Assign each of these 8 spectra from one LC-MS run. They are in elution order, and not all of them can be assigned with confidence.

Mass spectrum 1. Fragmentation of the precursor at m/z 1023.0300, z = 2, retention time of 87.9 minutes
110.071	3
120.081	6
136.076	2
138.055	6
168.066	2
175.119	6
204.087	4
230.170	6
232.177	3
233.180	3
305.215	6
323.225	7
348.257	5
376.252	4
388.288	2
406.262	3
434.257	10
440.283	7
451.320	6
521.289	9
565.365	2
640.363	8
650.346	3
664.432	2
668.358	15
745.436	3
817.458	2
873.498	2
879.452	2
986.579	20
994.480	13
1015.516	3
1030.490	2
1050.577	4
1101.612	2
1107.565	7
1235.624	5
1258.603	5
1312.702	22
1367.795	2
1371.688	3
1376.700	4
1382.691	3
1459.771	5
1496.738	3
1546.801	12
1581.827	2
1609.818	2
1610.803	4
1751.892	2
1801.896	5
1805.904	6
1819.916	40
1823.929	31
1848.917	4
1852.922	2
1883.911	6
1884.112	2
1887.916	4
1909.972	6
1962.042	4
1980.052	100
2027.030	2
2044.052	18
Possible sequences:
  [+304.2071]-ESFPNDLQFNILM[+15.9949]R as its M+1 isotope [99%]
Annotated peaks:
110.071	3	?
120.081	6	imm F
136.076	2	?
138.055	6	?
168.066	2	?
175.119	6	y1
204.087	4	?
230.170	6	?
232.177	3	?
233.180	3	?
305.215	6	cleaved tag
323.225	7	?
348.257	5	?
376.252	4	?
388.288	2	?
406.262	3	a1
434.257	10	b1
440.283	7	?
451.320	6	?
521.289	9	b2
565.365	2	?
640.363	8	a3
650.346	3	b3-H2O
664.432	2	?
668.358	15	b3
745.436	3	y6-CH4SO
817.458	2	?
873.498	2	y7-CH4SO
879.452	2	b5
986.579	20	y8-CH4SO
994.480	13	b6
1015.516	3	?
1030.490	2	?
1050.577	4	y8
1101.612	2	y9-CH4SO
1107.565	7	b7
1235.624	5	b8
1258.603	5	?
1312.702	22	y11-CH4SO
1367.795	2	?
1371.688	3	?
1376.700	4	y11
1382.691	3	b9
1459.771	5	y12-CH4SO
1496.738	3	b10
1546.801	12	y13-CH4SO
1581.827	2	a11
1609.818	2	b11
1610.803	4	y13
1751.892	2	?
1801.896	5	?
1805.904	6	?
1819.916	40	?
1823.929	31	?
1848.917	4	?
1852.922	2	b13-NH3
1883.911	6	?
1884.112	2	?
1887.916	4	?
1909.972	6	?
1962.042	4	?
1980.052	100	?
2027.030	2	?
2044.052	18	precursor

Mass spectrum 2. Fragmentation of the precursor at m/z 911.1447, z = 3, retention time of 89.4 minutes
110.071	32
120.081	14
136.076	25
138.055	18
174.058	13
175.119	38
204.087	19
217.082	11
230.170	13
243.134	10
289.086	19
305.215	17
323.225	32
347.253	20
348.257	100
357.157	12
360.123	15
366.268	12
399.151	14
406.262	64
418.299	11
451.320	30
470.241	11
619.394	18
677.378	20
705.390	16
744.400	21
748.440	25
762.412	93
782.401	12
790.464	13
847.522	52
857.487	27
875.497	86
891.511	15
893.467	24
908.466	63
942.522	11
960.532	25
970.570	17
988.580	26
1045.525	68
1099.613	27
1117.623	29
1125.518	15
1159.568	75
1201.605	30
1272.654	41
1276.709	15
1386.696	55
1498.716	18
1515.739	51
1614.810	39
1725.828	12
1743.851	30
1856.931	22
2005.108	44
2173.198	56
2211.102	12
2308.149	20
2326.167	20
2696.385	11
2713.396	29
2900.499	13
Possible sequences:
  [+304.2071]-TPW[+15.9949]GIIEVENLNHC[+57.0215]EFALLR [60%]
  [+304.2071]-TP[+15.9949]WGIIEVENLNHC[+57.0215]EFALLR [10%]
  something unlisted [30%]
Too few site-determining ions to place the modification firmly.
Annotated peaks (best match):
110.071	32	imm H
120.081	14	imm F
136.076	25	?
138.055	18	?
174.058	13	?
175.119	38	y1
204.087	19	?
217.082	11	?
230.170	13	?
243.134	10	internal IE
289.086	19	?
305.215	17	cleaved tag
323.225	32	?
347.253	20	?
348.257	100	?
357.157	12	internal PW[+15.9949]G
360.123	15	?
366.268	12	?
399.151	14	?
406.262	64	b1
418.299	11	?
451.320	30	?
470.241	11	internal PW[+15.9949]GI
619.394	18	y5
677.378	20	?
705.390	16	b3
744.400	21	b4-H2O
748.440	25	y6
762.412	93	b4
782.401	12	?
790.464	13	?
847.522	52	?
857.487	27	b5-H2O
875.497	86	b5
891.511	15	?
893.467	24	?
908.466	63	y7
942.522	11	?
960.532	25	?
970.570	17	b6-H2O
988.580	26	b6
1045.525	68	y8
1099.613	27	b7-H2O
1117.623	29	b7
1125.518	15	?
1159.568	75	y9
1201.605	30	?
1272.654	41	y10
1276.709	15	?
1386.696	55	y11
1498.716	18	y12-NH3
1515.739	51	y12
1614.810	39	y13
1725.828	12	y14-H2O
1743.851	30	y14
1856.931	22	y15
2005.108	44	?
2173.198	56	?
2211.102	12	y18-H2O
2308.149	20	y19-H2O
2326.167	20	y19
2696.385	11	?
2713.396	29	?
2900.499	13	?

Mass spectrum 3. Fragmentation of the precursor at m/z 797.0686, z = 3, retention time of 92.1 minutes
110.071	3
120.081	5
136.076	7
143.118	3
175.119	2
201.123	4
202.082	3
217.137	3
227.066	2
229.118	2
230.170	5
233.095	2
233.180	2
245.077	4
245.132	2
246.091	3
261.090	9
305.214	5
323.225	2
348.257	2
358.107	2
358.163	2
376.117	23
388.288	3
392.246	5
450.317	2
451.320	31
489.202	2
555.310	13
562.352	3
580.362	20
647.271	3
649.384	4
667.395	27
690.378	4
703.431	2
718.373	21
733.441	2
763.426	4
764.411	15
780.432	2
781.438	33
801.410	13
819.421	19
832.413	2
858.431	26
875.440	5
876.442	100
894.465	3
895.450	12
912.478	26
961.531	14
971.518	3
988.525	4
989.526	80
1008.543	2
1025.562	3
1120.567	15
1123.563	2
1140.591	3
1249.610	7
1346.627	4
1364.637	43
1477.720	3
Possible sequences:
  [+304.2071]-SYYTGIMEDIMNSEK[+304.2071] [99%]
Annotated peaks:
110.071	3	?
120.081	5	?
136.076	7	imm Y
143.118	3	?
175.119	2	?
201.123	4	internal DI-CO
202.082	3	internal NS
217.137	3	internal IM-CO
227.066	2	internal ED-H2O
229.118	2	internal DI
230.170	5	?
233.095	2	internal ME-CO
233.180	2	?
245.077	4	internal ED
245.132	2	internal IM
246.091	3	internal MN
261.090	9	internal ME
305.214	5	cleaved tag
323.225	2	?
348.257	2	?
358.107	2	internal MED-H2O
358.163	2	internal EDI
376.117	23	internal MED
388.288	3	?
392.246	5	b1
450.317	2	?
451.320	31	y1
489.202	2	internal IMED
555.310	13	b2
562.352	3	y2-H2O
580.362	20	y2
647.271	3	?
649.384	4	y3-H2O
667.395	27	y3
690.378	4	a3
703.431	2	?
718.373	21	b3
733.441	2	?
763.426	4	y4-H2O
764.411	15	y4-NH3
780.432	2	?
781.438	33	y4
801.410	13	b4-H2O
819.421	19	b4
832.413	2	?
858.431	26	b5-H2O
875.440	5	?
876.442	100	b5
894.465	3	y5-H2O
895.450	12	y5-NH3
912.478	26	y5
961.531	14	a6
971.518	3	b6-H2O
988.525	4	?
989.526	80	b6
1008.543	2	y6-NH3
1025.562	3	y6
1120.567	15	b7
1123.563	2	y7-NH3
1140.591	3	y7
1249.610	7	b8
1346.627	4	b9-H2O
1364.637	43	b9
1477.720	3	b10

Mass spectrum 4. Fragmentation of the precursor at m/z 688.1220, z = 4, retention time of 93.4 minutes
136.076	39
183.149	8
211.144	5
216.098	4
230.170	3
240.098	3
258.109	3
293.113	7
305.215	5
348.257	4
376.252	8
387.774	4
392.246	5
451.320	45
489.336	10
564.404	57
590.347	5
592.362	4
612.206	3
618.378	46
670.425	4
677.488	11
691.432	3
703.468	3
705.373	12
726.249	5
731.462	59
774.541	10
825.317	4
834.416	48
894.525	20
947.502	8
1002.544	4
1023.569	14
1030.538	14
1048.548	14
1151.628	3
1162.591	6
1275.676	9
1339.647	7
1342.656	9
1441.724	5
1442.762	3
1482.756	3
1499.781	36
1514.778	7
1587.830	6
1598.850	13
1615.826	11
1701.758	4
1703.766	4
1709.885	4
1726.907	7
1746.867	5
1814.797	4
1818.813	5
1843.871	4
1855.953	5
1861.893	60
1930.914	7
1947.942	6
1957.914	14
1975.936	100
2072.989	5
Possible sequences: no peptide assigned

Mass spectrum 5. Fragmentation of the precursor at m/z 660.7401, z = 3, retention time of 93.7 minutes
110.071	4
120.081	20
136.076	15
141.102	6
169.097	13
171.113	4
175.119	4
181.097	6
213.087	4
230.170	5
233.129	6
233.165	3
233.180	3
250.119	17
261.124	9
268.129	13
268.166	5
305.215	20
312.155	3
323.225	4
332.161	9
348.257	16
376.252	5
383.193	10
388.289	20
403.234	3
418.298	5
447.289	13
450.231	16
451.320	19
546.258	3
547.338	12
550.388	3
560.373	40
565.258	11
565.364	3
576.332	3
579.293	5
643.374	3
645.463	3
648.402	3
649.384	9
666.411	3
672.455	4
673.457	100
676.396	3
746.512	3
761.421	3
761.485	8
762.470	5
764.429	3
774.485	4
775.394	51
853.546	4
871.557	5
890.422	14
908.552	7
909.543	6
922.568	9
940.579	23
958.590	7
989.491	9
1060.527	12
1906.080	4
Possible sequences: none found

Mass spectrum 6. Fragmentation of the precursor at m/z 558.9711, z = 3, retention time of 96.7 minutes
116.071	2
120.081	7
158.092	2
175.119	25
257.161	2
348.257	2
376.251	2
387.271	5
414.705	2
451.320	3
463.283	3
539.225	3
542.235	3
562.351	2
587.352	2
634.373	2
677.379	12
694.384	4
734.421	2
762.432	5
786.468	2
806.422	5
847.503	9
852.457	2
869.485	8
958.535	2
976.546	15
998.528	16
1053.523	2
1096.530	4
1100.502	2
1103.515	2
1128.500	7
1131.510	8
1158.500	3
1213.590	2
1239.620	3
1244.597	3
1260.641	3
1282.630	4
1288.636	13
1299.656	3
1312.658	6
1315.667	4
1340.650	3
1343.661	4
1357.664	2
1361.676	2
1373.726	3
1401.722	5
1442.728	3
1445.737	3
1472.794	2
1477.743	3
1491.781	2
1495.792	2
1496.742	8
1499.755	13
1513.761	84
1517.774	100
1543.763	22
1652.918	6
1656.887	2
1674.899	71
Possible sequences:
  [+304.2071]-ASVDELFAEIVR, carrying a sodium ion in place of a proton (+21.982 Da) at an undetermined site [90%]
Annotated peaks:
116.071	2	?
120.081	7	imm F
158.092	2	y1-NH3
175.119	25	y1
257.161	2	y2-NH3
348.257	2	a1
376.251	2	b1
387.271	5	y3
414.705	2	?
451.320	3	?
463.283	3	b2
539.225	3	?
542.235	3	?
562.351	2	b3
587.352	2	y5
634.373	2	?
677.379	12	b4
694.384	4	?
734.421	2	y6
762.432	5	?
786.468	2	?
806.422	5	?
847.503	9	y7
852.457	2	?
869.485	8	?
958.535	2	?
976.546	15	?
998.528	16	y8
1053.523	2	?
1096.530	4	y9-NH3
1100.502	2	?
1103.515	2	?
1128.500	7	?
1131.510	8	?
1158.500	3	?
1213.590	2	?
1239.620	3	?
1244.597	3	?
1260.641	3	a9
1282.630	4	y11-NH3
1288.636	13	b9
1299.656	3	y11
1312.658	6	?
1315.667	4	?
1340.650	3	?
1343.661	4	?
1357.664	2	?
1361.676	2	?
1373.726	3	a10
1401.722	5	b10
1442.728	3	?
1445.737	3	?
1472.794	2	?
1477.743	3	?
1491.781	2	?
1495.792	2	?
1496.742	8	?
1499.755	13	?
1513.761	84	?
1517.774	100	?
1543.763	22	?
1652.918	6	?
1656.887	2	?
1674.899	71	precursor

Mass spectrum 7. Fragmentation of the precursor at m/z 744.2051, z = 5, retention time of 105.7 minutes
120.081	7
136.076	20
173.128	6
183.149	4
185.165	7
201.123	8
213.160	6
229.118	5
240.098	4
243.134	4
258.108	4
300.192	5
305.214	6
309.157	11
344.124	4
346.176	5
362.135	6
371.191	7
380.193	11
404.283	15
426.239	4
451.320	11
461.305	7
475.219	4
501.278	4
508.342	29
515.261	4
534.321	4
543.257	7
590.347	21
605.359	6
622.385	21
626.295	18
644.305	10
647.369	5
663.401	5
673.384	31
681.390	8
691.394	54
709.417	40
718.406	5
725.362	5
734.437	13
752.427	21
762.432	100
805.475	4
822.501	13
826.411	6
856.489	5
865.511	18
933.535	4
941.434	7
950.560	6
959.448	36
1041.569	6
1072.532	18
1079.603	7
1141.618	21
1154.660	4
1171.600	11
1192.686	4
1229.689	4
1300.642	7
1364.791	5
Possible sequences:
  [+304.2071]-VGETAPPNAYTVTDLVEYSIVIEQLSNGK[+304.2071] as its M+1 isotope [99%]
Annotated peaks:
120.081	7	?
136.076	20	imm Y
173.128	6	internal TV-CO
183.149	4	?
185.165	7	internal LV-CO
201.123	8	internal TV
213.160	6	internal LV
229.118	5	internal DL
240.098	4	internal EQ-H2O
243.134	4	internal IE
258.108	4	internal EQ
300.192	5	internal SIV
305.214	6	cleaved tag
309.157	11	internal PPN
344.124	4	?
346.176	5	?
362.135	6	?
371.191	7	internal IEQ
380.193	11	internal APPN
404.283	15	b1
426.239	4	?
451.320	11	y1
461.305	7	b2
475.219	4	?
501.278	4	?
508.342	29	y2
515.261	4	?
534.321	4	?
543.257	7	internal PPNAY
590.347	21	b3
605.359	6	y3-NH3
622.385	21	y3
626.295	18	?
644.305	10	internal PPNAYT
647.369	5	?
663.401	5	a4
673.384	31	b4-H2O
681.390	8	?
691.394	54	b4
709.417	40	y4
718.406	5	?
725.362	5	?
734.437	13	a5
752.427	21	?
762.432	100	b5
805.475	4	y5-NH3
822.501	13	y5
826.411	6	?
856.489	5	?
865.511	18	?
933.535	4	y6-NH3
941.434	7	?
950.560	6	y6
959.448	36	?
1041.569	6	?
1072.532	18	?
1079.603	7	y7
1141.618	21	b9
1154.660	4	?
1171.600	11	?
1192.686	4	y8
1229.689	4	?
1300.642	7	?
1364.791	5	?

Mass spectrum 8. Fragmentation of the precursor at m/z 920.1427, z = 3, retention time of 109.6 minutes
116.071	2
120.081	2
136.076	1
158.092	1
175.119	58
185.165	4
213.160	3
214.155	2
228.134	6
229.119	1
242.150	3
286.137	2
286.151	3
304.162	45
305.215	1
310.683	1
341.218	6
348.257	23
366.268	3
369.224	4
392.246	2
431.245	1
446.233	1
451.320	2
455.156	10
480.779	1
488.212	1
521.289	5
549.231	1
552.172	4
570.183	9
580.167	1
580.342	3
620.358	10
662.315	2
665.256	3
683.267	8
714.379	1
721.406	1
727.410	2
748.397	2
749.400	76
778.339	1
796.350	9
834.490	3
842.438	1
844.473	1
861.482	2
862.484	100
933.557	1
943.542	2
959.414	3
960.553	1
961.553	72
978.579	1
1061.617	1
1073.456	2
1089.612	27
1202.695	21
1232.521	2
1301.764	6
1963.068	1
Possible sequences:
  [+304.2071]-SEVELVQLVIDGVNYLIDC[+47.9847]ER [90%]
Annotated peaks:
116.071	2	?
120.081	2	?
136.076	1	imm Y
158.092	1	y1-NH3
175.119	58	y1
185.165	4	internal LV-CO
213.160	3	internal LV
214.155	2	internal QL-CO
228.134	6	internal VQ
229.119	1	internal EV
242.150	3	internal QL
286.137	2	internal IDG
286.151	3	y2-H2O
304.162	45	y2
305.215	1	cleaved tag
310.683	1	?
341.218	6	internal LVQ
348.257	23	?
366.268	3	?
369.224	4	?
392.246	2	b1
431.245	1	?
446.233	1	?
451.320	2	?
455.156	10	y3
480.779	1	?
488.212	1	?
521.289	5	b2
549.231	1	?
552.172	4	y4-H2O
570.183	9	y4
580.167	1	?
580.342	3	?
620.358	10	b3
662.315	2	?
665.256	3	y5-H2O
683.267	8	y5
714.379	1	?
721.406	1	a4
727.410	2	?
748.397	2	?
749.400	76	b4
778.339	1	y6-H2O
796.350	9	y6
834.490	3	a5
842.438	1	?
844.473	1	b5-H2O
861.482	2	?
862.484	100	b5
933.557	1	a6
943.542	2	b6-H2O
959.414	3	y7
960.553	1	?
961.553	72	b6
978.579	1	?
1061.617	1	a7
1073.456	2	y8
1089.612	27	b7
1202.695	21	b8
1232.521	2	?
1301.764	6	b9
1963.068	1	b15

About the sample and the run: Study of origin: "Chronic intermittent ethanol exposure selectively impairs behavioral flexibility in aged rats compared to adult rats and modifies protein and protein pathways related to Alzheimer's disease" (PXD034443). Derived from Rattus norvegicus. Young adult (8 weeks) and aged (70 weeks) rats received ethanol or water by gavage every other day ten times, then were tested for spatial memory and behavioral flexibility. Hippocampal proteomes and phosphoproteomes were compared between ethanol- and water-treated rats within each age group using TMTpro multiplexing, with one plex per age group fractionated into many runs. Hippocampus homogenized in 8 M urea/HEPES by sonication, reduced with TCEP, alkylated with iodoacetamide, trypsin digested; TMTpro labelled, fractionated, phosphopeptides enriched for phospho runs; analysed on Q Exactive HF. Sample conditions: material: hippocampus; time: aged (70 weeks old at start); tmt mix: ethanol gavage and water gavage rats; fraction: 3. Enzyme used for proteolysis: trypsin. Analysis was carried out on Q Exactive HF.